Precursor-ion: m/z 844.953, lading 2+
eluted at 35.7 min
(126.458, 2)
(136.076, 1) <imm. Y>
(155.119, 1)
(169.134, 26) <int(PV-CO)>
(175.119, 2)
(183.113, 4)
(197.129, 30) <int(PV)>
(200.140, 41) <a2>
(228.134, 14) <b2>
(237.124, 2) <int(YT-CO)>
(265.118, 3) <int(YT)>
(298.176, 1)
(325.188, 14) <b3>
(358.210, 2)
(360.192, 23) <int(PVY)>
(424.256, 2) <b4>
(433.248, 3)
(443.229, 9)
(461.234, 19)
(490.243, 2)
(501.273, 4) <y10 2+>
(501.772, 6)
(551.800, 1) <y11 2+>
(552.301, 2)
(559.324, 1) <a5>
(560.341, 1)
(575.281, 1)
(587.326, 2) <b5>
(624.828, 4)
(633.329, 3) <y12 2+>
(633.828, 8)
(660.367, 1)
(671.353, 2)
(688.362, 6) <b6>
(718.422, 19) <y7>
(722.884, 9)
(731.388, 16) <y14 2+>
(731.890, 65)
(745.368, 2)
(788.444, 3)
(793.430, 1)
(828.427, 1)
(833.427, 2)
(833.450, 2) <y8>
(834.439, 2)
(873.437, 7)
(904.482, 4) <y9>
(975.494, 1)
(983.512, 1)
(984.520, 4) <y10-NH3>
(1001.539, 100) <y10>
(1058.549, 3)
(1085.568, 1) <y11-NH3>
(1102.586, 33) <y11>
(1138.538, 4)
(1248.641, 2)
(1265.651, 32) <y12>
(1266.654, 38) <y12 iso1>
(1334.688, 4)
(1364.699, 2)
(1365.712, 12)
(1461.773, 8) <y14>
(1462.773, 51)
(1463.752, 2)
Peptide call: NLPVYTPADSAVASRK (99%)
PTMs: none
Monoisotopic mass: 1687.8893 Da
Matched intensity: 64%
Bonds covered: 8 of 15
Protein: Transketolase (SMACR_04018, A0A8S8ZPE7)
Residues whose order the peaks leave open: N1-L2, S10-K16

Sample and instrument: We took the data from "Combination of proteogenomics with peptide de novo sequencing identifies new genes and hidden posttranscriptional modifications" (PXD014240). The sample is from Sordaria macrospora. Experimental condition: strain: R19027 (wild type); genotype: wild type; genome: PRJNA391581; material: mycelium; time: 7 days; medium: BMM liquid medium; method: trypsin digestion, pH 8. Enzyme used for proteolysis: trypsin.